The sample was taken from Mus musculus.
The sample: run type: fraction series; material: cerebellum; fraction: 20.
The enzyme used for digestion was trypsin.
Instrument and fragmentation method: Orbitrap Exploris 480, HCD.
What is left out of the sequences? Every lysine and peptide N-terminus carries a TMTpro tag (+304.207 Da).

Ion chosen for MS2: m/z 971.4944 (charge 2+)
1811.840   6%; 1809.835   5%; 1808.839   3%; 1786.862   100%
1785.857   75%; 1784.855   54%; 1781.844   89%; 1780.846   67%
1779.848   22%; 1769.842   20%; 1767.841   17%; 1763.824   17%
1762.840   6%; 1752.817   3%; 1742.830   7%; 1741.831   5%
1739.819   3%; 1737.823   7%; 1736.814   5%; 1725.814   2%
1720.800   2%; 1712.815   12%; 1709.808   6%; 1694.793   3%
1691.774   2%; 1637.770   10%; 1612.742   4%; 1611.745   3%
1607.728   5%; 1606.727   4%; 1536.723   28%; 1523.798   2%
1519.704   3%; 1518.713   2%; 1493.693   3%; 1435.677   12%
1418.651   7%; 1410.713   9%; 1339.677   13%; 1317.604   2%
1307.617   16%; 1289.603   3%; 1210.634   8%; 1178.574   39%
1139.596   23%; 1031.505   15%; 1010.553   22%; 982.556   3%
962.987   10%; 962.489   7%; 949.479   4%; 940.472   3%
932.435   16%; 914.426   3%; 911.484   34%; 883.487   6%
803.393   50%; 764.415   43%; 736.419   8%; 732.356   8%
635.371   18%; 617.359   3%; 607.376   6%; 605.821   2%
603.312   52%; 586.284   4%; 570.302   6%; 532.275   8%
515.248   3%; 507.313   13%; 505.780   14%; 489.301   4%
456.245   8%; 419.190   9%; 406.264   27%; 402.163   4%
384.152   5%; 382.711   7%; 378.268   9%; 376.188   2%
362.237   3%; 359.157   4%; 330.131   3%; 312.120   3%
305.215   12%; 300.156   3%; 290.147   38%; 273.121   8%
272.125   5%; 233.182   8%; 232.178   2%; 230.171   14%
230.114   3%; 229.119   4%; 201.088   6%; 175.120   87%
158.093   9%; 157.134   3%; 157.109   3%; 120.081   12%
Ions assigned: y1 = 175.12 | y5 = 603.31 | y7 = 803.39 | b4 = 764.42 | y10 = 1178.57 | y2 = 290.15 | b5 = 911.48 | y13 = 1536.72 | b1 = 406.26 | b7 = 1139.60 | b6 = 1010.55 | b3 = 635.37 | y8 = 932.44 | y11 = 1307.62 | y9 = 1031.51 | b9 = 1339.68 | b2 = 507.31 | y12 = 1435.68 | tag ion = 305.22 | immonium F = 120.08 | precursor-NH3++ = 962.99 | b10 = 1410.71 | y3 = 419.19 | a1 = 378.27 | y1-NH3 = 158.09 | y4 = 532.28 | a4 = 736.42 | y2-NH3 = 273.12 | b8 = 1210.63 | y6 = 732.36 | precursor-H2O++ = 962.49 | y12-NH3 = 1418.65 | a5 = 883.49 | a3 = 607.38 | int EA = 201.09 | int AEA = 272.13 | int TQE = 359.16 | b2-H2O = 489.30 | int VE = 229.12 | y5-NH3 = 586.28 | y3-NH3 = 402.16 | y11-H2O = 1289.60 | y8-H2O = 914.43 | int EAE = 330.13 | a6 = 982.56 | int EAE-H2O = 312.12 | y1-H2O = 157.11 | y4-NH3 = 515.25 | int TQ = 230.11 | y13-NH3 = 1519.70 | b3-H2O = 617.36 | int VEA = 300.16 | int EFV = 376.19 | b11 = 1523.80 | y13-H2O = 1518.71
First choice: TTQEFVEAEAIEDR, probability 99%
Modifications: only the fixed ones | Chemical formula: C77[13C]7H133N19[15N]2O31 | Calculated monoisotopic mass: 1940.9652 Da | Precursor error: +4.7 ppm | Intensity explained: 54% | Cleavages seen: 13 of 13 | From protein: SAFB-like transcription modulator (Sltm, Q8CH25) | Residues: 150-163 | Observed mass: 1940.974 Da | Stretches of unproven order: none